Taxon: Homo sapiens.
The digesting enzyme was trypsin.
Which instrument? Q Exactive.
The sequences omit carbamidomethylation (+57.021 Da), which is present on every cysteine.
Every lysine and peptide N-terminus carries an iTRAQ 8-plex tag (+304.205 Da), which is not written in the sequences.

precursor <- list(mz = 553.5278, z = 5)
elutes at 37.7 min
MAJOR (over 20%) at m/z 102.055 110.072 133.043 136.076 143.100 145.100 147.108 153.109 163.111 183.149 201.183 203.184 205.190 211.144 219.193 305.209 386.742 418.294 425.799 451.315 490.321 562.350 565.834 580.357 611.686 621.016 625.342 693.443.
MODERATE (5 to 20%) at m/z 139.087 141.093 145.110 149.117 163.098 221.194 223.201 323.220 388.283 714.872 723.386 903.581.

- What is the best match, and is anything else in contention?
  1) LKECCEKPLLEK: 0.99

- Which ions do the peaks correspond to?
  102.055 [imm. E]; 133.043 [imm. C(cam)]; 305.209 [cleaved tag]; 418.294 [b1]; 425.799 [b2^2]; 451.315 [y1]; 490.321 [b3^2]; 562.350 [y2-H2O]; 580.357 [y2]; 621.016 [b7^3]; 693.443 [y3]; 714.872 [b6^2]; 903.581 [y5]

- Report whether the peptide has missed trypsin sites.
  Missed cleavage count: 1; located after K2.

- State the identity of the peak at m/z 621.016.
  Peak at m/z 621.016, assigned b7^3: the first 7 residues (LKECCEK), charge 3+.